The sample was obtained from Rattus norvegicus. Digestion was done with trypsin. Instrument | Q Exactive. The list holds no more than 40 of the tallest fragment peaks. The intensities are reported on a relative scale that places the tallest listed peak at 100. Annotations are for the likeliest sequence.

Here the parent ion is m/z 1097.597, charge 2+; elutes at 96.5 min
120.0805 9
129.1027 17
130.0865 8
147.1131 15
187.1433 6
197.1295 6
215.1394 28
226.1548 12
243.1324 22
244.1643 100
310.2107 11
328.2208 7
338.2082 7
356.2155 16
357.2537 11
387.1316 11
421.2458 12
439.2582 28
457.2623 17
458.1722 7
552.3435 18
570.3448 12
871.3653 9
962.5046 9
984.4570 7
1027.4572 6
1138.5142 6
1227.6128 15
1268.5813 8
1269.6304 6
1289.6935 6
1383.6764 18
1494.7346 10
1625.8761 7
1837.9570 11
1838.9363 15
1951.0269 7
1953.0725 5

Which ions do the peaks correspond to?
147.1131 y1 +K | 244.1643 y2 +P | 357.2537 y3 +I | 962.5046 y9 | 1227.6128 y11 +HQ | 1383.6764 y13 +GV | 243.1324 b2 +EI | 356.2155 b3 +L | 457.2623 b4 +T | 570.3448 b5 +L | 1837.9570 b17 | 1951.0269 b18 +I | 129.1027 y1-H2O | 130.0865 y1-NH3 | 226.1548 y2-H2O | 1494.7346 y14-NH3 | 338.2082 b3-H2O | 439.2582 b4-H2O | 552.3435 b5-H2O | 215.1394 a2 | 328.2208 a3 | 120.0805 imm F

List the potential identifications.
EILTLLQGVHQGTGFQDIPK (99%)

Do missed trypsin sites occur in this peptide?
No missed sites.